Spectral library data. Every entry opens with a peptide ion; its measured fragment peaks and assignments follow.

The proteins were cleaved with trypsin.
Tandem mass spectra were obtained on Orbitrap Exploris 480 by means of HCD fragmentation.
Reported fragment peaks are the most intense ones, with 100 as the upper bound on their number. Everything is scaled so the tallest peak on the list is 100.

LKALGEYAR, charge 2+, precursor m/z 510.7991
907.510 / 4 (y8)
779.408 / 100 (y7)
762.381 / 2 (y7-NH3)
708.371 / 28 (y6)
595.286 / 26 (y5)
538.264 / 3 (y4)
454.256 / 20 (y8 2+)
445.742 / 3 (y8-NH3 2+)
426.308 / 1 (b4)
409.221 / 4 (y3)
392.194 / 2 (y3-NH3)
341.221 / 5
313.225 / 8 (b3)
295.214 / 2 (b3-H2O)
242.187 / 11 (b2)
228.136 / 6
225.161 / 2 (b2-NH3)
197.166 / 2
175.120 / 4 (y1)
155.119 / 1
136.077 / 2 (imm(Y))
129.103 / 85
Confidence: secure, 99%

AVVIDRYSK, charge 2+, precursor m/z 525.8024
1016.542 / 7
984.861 / 2
922.516 / 3
904.487 / 6 (b8)
880.718 / 3
880.494 / 100 (y7)
863.473 / 6 (y7-NH3)
862.498 / 5
820.470 / 2
818.470 / 2
817.457 / 3 (b7)
781.425 / 78 (y6)
774.470 / 3
763.398 / 13
753.387 / 2
752.403 / 11
746.378 / 2
745.389 / 8
734.391 / 3
719.397 / 3
706.376 / 2
688.353 / 3
668.340 / 34 (y5)
661.395 / 5
653.333 / 6
651.324 / 4
650.329 / 3 (y5-H2O)
647.355 / 2
635.315 / 2
627.829 / 3
622.334 / 4
618.324 / 2
570.306 / 3
562.322 / 6
561.308 / 2
553.314 / 16 (y4)
551.298 / 4
540.243 / 4
517.293 / 3 (precursor-NH3 2+)
516.803 / 7 (precursor-H2O 2+)
516.296 / 6
508.770 / 2
503.251 / 2
498.268 / 2
494.271 / 2
493.933 / 8
490.285 / 11 (y8 2+)
487.930 / 3
484.286 / 2
481.281 / 2 (y8-H2O 2+)
448.234 / 3
440.750 / 51 (y7 2+)
440.673 / 3
438.208 / 2
432.241 / 1 (y7-NH3 2+)
425.215 / 2
397.209 / 2 (y3)
391.715 / 2
391.218 / 5 (y6 2+)
373.193 / 2
372.194 / 2
368.191 / 2
345.210 / 2
344.683 / 2
341.193 / 2
270.183 / 17 (b3)
248.139 / 2
237.136 / 3
235.120 / 20
234.147 / 3 (y2)
231.116 / 2
230.129 / 2
228.136 / 2
225.161 / 3
214.121 / 4
213.162 / 2 (internal VI)
209.141 / 5
207.125 / 3
204.136 / 4
200.141 / 5
199.145 / 2 (internal VV)
186.126 / 4
185.166 / 9 (internal VI-CO)
175.120 / 3
171.151 / 2 (internal VV-CO)
171.114 / 55 (b2)
166.063 / 5
162.103 / 2
157.099 / 2
147.114 / 9 (y1)
143.133 / 2
143.119 / 79 (a2)
143.107 / 1
143.104 / 2
130.087 / 6 (y1-NH3)
129.103 / 24 (y1-H2O)
120.082 / 2
110.072 / 19
101.901 / 1
Confidence: secure, 99%

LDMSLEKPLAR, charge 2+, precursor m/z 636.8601
1201.603 / 13
1121.455 / 11
1089.597 / 13
1088.590 / 13
1044.603 / 23 (y9)
1032.590 / 14
1031.572 / 32
992.523 / 10
985.502 / 16
913.556 / 53 (y8)
903.513 / 15
892.451 / 34
886.939 / 14
829.909 / 13
826.523 / 29 (y7)
815.921 / 10
799.441 / 15
732.370 / 9
731.854 / 20
713.439 / 60 (y6)
689.348 / 9
688.365 / 11
686.380 / 15
676.388 / 28
675.386 / 14
657.834 / 11
628.856 / 12
627.863 / 38
611.332 / 7
601.297 / 19
584.392 / 32 (y5)
580.315 / 44 (y10 2+)
563.300 / 16
562.303 / 15
556.556 / 8
545.313 / 20
544.798 / 21
533.274 / 8
523.301 / 48 (y9 2+ iso1)
522.802 / 44 (y9 2+)
517.268 / 15
514.291 / 10 (y9-NH3 2+)
484.264 / 8
457.780 / 11
457.289 / 31
456.295 / 61 (y4)
447.194 / 12 (b4)
440.241 / 12
434.237 / 12
429.185 / 13 (b4-H2O)
413.766 / 9 (y7 2+)
404.230 / 16
370.213 / 10
327.205 / 13
242.152 / 9
231.533 / 6
229.120 / 35 (b2)
226.122 / 7
214.157 / 14
214.120 / 13
201.126 / 20 (a2)
197.131 / 25
195.090 / 8
187.072 / 8
186.126 / 16
185.166 / 10
185.131 / 7
183.114 / 8
175.121 / 37 (y1)
173.130 / 12
171.114 / 10
169.136 / 21
165.103 / 7
157.135 / 9
155.082 / 10
147.114 / 11
143.120 / 8
136.077 / 23
130.087 / 10
129.103 / 100
120.082 / 13
116.242 / 7
115.088 / 10
110.072 / 9
108.885 / 6
104.054 / 35 (imm(M))
102.056 / 13 (imm(E))
101.072 / 19
Confidence: secure, 99%

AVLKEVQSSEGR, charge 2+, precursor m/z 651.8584
1132.604 / 11 (y10)
1094.503 / 4
1093.498 / 4
1019.517 / 20 (y9)
978.474 / 2
891.421 / 47 (y8)
873.410 / 3 (y8-H2O)
831.399 / 2
762.378 / 23 (y7)
760.365 / 2
663.308 / 16 (y6)
646.284 / 1 (y6-NH3)
645.298 / 1 (y6-H2O)
643.848 / 1
642.857 / 4 (precursor-H2O 2+)
640.405 / 3 (b6)
635.318 / 100
634.334 / 2
617.307 / 14
616.328 / 2
615.787 / 1
607.323 / 8
591.331 / 3
590.295 / 2
589.315 / 3
573.318 / 1
572.289 / 1
566.805 / 22 (y10 2+)
557.800 / 1 (y10-H2O 2+)
541.337 / 8 (b5)
535.249 / 9 (y5)
524.248 / 1
523.325 / 2 (b5-H2O)
510.262 / 22 (y9 2+)
510.165 / 1
508.253 / 7
506.239 / 2
501.748 / 2 (y9-NH3 2+)
498.261 / 1
480.258 / 4
448.220 / 3 (y4)
412.294 / 1 (b4)
393.226 / 1
377.231 / 2
371.235 / 2
357.215 / 1 (internal KEV)
324.129 / 2
284.201 / 2 (b3)
284.172 / 3
266.163 / 2
253.094 / 3
242.188 / 12 (internal LK)
240.137 / 1
239.178 / 1
232.142 / 5 (y2)
209.104 / 5
192.078 / 1
181.110 / 1
175.120 / 2 (y1)
171.114 / 13 (b2)
171.096 / 1
143.119 / 10 (a2)
129.103 / 24
110.072 / 6
Confidence: secure, 99%

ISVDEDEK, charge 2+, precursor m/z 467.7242
831.340 / 4
821.558 / 3
821.356 / 100 (y7)
807.143 / 2
803.348 / 5 (y7-H2O)
774.416 / 9
734.324 / 48 (y6)
652.541 / 2
635.255 / 33 (y5)
588.348 / 12
588.238 / 3
546.206 / 4
520.226 / 13 (y4)
502.217 / 3 (y4-H2O)
480.661 / 2
475.266 / 21
455.423 / 2
418.245 / 3
391.187 / 7 (y3)
360.107 / 6 (internal DED)
345.147 / 3
334.707 / 3
319.174 / 4
276.157 / 13 (y2)
270.942 / 2
258.147 / 8 (y2-H2O)
245.080 / 6 (internal DE)
240.135 / 3
226.157 / 9
201.125 / 18 (b2)
187.109 / 3 (internal SV)
175.121 / 4
173.129 / 17 (a2)
159.114 / 5 (internal SV-CO)
159.077 / 6
147.114 / 9 (y1)
131.082 / 3
129.103 / 16 (y1-H2O)
120.082 / 3
110.072 / 3
103.589 / 2
Confidence: secure, 99%